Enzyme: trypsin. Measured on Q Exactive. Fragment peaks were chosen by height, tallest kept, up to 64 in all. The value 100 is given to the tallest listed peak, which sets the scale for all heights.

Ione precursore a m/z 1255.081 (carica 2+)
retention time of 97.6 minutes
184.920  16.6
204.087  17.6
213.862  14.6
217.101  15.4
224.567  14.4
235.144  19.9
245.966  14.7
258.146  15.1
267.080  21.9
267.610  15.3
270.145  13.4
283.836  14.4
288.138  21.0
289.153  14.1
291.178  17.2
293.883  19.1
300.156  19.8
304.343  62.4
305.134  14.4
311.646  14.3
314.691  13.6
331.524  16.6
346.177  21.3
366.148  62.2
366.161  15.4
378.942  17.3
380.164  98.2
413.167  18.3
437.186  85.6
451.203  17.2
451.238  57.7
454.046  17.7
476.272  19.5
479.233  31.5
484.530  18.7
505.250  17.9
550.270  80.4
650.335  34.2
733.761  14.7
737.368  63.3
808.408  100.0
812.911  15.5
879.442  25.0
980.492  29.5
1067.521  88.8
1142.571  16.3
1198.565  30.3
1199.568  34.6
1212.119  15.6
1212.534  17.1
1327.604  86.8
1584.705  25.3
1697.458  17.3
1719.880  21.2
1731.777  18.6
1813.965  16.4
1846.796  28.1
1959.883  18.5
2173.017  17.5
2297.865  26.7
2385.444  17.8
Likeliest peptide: LCYVALDFEQEMSTAASSSSLEK (prob. 0.99)
Formula: C107H169N25O40S2 | Share of listed intensity explained: 62% | Bonds covered: 16 of 22 | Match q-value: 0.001 | Order not fixed by the main ion series: L1-C2, E9-Q10, S20-K23
Ion assignments:
476.272	y4
650.335	y6
737.368	y7
808.408	y8
879.442	y9
980.492	y10
1067.521	y11
1198.565	y12
1327.604	y13
1584.705	y15
1731.777	y16
1846.796	y17
1959.883	y18
217.101	b2
380.164	b3
479.233	b4
550.270	b5
258.146	y2-H2O
451.238	a4
267.080	CY internal
300.156	ALD internal
366.148	CYV internal
437.186	CYVA internal
1199.568	y12+i